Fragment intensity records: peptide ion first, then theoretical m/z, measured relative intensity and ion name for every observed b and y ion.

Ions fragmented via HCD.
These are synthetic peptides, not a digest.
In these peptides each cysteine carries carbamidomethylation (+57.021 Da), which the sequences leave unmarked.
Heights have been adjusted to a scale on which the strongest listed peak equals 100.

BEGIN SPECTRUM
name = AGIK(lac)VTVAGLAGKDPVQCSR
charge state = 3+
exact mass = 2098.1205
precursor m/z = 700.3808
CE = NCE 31
129.066 [23] = b2
175.119 [60] = y1
242.150 [44] = b3
262.151 [5] = y2
271.171 [1] = b5++
275.624 [1] = y4++
371.229 [49] = b7++
435.258 [2] = b9++
442.266 [100] = b4
491.800 [3] = b10++
523.756 [10] = y9++
541.334 [26] = b5
615.817 [1] = y11++
642.382 [5] = b6
644.327 [16] = y12++
649.309 [1] = y5
729.380 [6] = y14++
741.451 [8] = b7
746.361 [1] = y6
812.488 [2] = b8
869.509 [7] = b9
982.593 [3] = b10
986.038 [1] = y18++
1014.549 [4] = y19++
1046.505 [12] = y9
1110.652 [2] = b12
1287.647 [9] = y12
END SPECTRUM

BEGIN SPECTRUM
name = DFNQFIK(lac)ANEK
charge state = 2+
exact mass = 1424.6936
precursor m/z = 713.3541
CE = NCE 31
147.113 [30] = y1
263.103 [43] = b2
276.155 [22] = y2
331.179 [7] = y5++
377.146 [32] = b3
387.721 [1] = y6++
390.198 [66] = y3
461.235 [93] = y4
505.204 [27] = b4
652.273 [14] = b5
661.352 [100] = y5
765.357 [3] = b6
774.436 [72] = y6
921.504 [76] = y7
965.473 [1] = b7
1036.510 [1] = b8
1049.563 [24] = y8
1163.605 [12] = y9
END SPECTRUM

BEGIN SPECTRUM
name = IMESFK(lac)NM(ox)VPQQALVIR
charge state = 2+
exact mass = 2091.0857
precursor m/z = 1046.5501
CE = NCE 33
175.119 [20] = y1
288.203 [16] = y2
924.562 [100] = y8
1023.631 [18] = y9
1284.709 [11] = y11
1484.825 [8] = y12
END SPECTRUM

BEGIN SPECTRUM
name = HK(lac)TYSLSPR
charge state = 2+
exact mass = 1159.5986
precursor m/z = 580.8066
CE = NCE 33
175.119 [14] = y1
236.648 [1] = y4++
272.172 [5] = y2
338.182 [55] = b2
359.204 [5] = y3
439.230 [4] = b3
472.288 [3] = y4
512.277 [3] = y8++
559.320 [9] = y5
602.293 [1] = b4
689.325 [1] = b5
722.383 [21] = y6
802.409 [1] = b6
823.431 [100] = y7
889.441 [3] = b7
1023.547 [56] = y8
END SPECTRUM

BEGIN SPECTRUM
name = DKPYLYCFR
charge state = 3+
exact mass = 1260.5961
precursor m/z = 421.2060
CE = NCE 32
175.119 [53] = y1
241.613 [1] = y3++
244.129 [9] = b2
309.168 [4] = b5++
322.187 [30] = y2
323.144 [15] = y4++
341.182 [1] = b3
482.218 [100] = y3
504.245 [48] = b4
544.250 [1] = b8++
617.329 [26] = b5
645.281 [80] = y4
758.365 [5] = y5
780.393 [3] = b6
921.429 [3] = y6
END SPECTRUM

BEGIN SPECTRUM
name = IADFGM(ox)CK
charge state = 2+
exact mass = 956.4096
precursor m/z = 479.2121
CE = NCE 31
147.113 [31] = y1
185.128 [100] = b2
300.155 [46] = b3
307.143 [3] = y2
511.200 [9] = y4
651.281 [1] = b6
END SPECTRUM

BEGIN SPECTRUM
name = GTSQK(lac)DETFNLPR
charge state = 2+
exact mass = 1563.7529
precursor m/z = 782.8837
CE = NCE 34
159.076 [13] = b2
175.119 [25] = y1
272.172 [72] = y2
374.167 [4] = b4
385.256 [18] = y3
499.299 [19] = y4
574.283 [6] = b5
596.304 [3] = y9++
646.367 [25] = y5
747.415 [39] = y6
876.457 [44] = y7
991.484 [100] = y8
1191.600 [70] = y9
1319.659 [9] = y10
1406.691 [5] = y11
END SPECTRUM

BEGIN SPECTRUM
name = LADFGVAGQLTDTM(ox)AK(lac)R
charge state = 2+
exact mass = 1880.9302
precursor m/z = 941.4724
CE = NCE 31
175.119 [94] = y1
185.128 [41] = b2
300.155 [100] = b3
446.272 [25] = y3
447.224 [1] = b4
504.245 [39] = b5
603.314 [28] = b6
694.355 [35] = y5
809.382 [20] = y6
884.930 [4] = y16++
910.430 [46] = y7
972.515 [6] = b10
1023.514 [28] = y8
1073.563 [16] = b11
1151.573 [16] = y9
1188.589 [2] = b12
1208.594 [53] = y10
1279.631 [68] = y11
1378.699 [20] = y12
1435.721 [10] = y13
END SPECTRUM

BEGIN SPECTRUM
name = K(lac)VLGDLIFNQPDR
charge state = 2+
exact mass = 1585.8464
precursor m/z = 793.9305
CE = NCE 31
175.119 [100] = y1
300.192 [74] = b2
387.199 [36] = y3
413.276 [20] = b3
470.297 [1] = b4
515.257 [8] = y4
559.285 [22] = y9++
585.324 [11] = b5
629.300 [47] = y5
644.338 [20] = y11++
698.408 [22] = b6
776.369 [65] = y6
811.492 [7] = b7
889.453 [20] = y7
1002.537 [12] = y8
1117.564 [10] = y9
1174.585 [59] = y10
1200.662 [1] = b10
1287.669 [88] = y11
1386.738 [6] = y12
END SPECTRUM

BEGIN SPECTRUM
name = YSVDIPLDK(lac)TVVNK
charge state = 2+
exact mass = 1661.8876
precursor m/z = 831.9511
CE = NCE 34
147.113 [14] = y1
251.103 [40] = b2
261.156 [15] = y2
350.171 [4] = b3
360.224 [9] = y3
459.293 [10] = y4
465.198 [62] = b4
543.314 [11] = y9++
560.340 [8] = y5
578.282 [3] = b5
760.456 [10] = y6
875.483 [10] = y7
988.567 [8] = y8
1085.620 [100] = y9
1198.704 [5] = y10
1313.731 [8] = y11
END SPECTRUM

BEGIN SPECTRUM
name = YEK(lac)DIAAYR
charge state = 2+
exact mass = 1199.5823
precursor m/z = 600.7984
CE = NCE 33
175.119 [20] = y1
293.113 [16] = b2
338.182 [10] = y2
409.219 [22] = y3
454.745 [8] = y7++
480.257 [53] = y4
493.229 [11] = b3
519.267 [1] = y8++
593.341 [55] = y5
608.256 [7] = b4
708.367 [93] = y6
721.340 [1] = b5
908.484 [100] = y7
1037.526 [31] = y8
END SPECTRUM

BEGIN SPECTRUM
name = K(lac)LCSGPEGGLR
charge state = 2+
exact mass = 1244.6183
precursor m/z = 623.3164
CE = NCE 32
175.119 [100] = y1
266.148 [1] = y5++
288.203 [5] = y2
314.207 [82] = b2
314.674 [2] = y6++
343.185 [15] = y7++
345.224 [6] = y3
402.246 [24] = y4
531.289 [2] = y5
561.270 [5] = b4
618.292 [9] = b5
628.341 [32] = y6
685.363 [69] = y7
772.395 [77] = y8
901.408 [2] = b8
932.425 [1] = y9
958.430 [1] = b9
1071.514 [1] = b10
END SPECTRUM

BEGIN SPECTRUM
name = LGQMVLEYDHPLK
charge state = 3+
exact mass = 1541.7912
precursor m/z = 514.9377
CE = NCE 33
147.113 [24] = y1
171.113 [23] = b2
247.658 [4] = y4++
260.197 [9] = y2
299.171 [36] = b3
357.250 [56] = y3
386.703 [5] = y6++
430.212 [9] = b4
451.224 [3] = y7++
494.309 [36] = y4
507.766 [15] = y8++
529.280 [8] = b5
557.301 [9] = y9++
609.336 [16] = y5
622.821 [8] = y10++
715.361 [6] = y12++
771.407 [2] = b7
772.399 [56] = y6
901.441 [73] = y7
1014.525 [100] = y8
1113.594 [36] = y9
1244.634 [17] = y10
END SPECTRUM

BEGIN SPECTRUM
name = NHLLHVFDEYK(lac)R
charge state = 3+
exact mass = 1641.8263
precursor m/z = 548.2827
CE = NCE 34
175.119 [32] = y1
252.109 [29] = b2
308.172 [39] = b5++
357.706 [5] = b6++
365.193 [24] = b3
375.235 [6] = y2
431.240 [2] = b7++
478.277 [35] = b4
488.754 [2] = b8++
538.298 [17] = y3
553.275 [3] = b9++
583.285 [13] = y8++
615.336 [26] = b5
639.828 [2] = y9++
667.341 [37] = y4
696.370 [3] = y10++
714.405 [3] = b6
782.368 [63] = y5
929.436 [100] = y6
1028.505 [22] = y7
1105.542 [2] = b9
1165.564 [6] = y8
1278.648 [2] = y9
END SPECTRUM